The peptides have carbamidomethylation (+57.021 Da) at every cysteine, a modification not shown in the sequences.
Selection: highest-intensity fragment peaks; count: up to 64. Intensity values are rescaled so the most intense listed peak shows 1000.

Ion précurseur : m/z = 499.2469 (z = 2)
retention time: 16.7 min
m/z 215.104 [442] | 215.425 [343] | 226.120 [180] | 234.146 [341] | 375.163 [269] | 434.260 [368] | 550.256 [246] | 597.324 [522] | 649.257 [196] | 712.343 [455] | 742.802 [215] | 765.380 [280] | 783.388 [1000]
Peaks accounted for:
mz,ion
234.146,y2
434.260,y3
597.324,y4
712.343,y5
783.388,y6
215.104,b2
765.380,y6-H2O
Call: DVADYK[Lactyl]SK
Estimated probability: 90%
Formula: C43H68N10O17; Precursor error: +2.9 ppm; Share of listed intensity explained: 70%; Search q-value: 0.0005; Source protein: High mobility group protein B3 (HMGB3, O15347); Organism: Homo sapiens; Neutral mass: 996.479 Da

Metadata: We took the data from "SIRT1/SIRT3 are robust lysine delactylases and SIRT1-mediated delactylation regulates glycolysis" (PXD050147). Sample from Homo sapiens. Sample details: strain: HepG2; material: cells; health: hepatoblastoma; genotype: wild type; extract: lysine lactylation peptide enrichment (pan anti-Kla). Digestion was done with trypsin. Acquisition details: instrument Q Exactive HF, fragmentation HCD.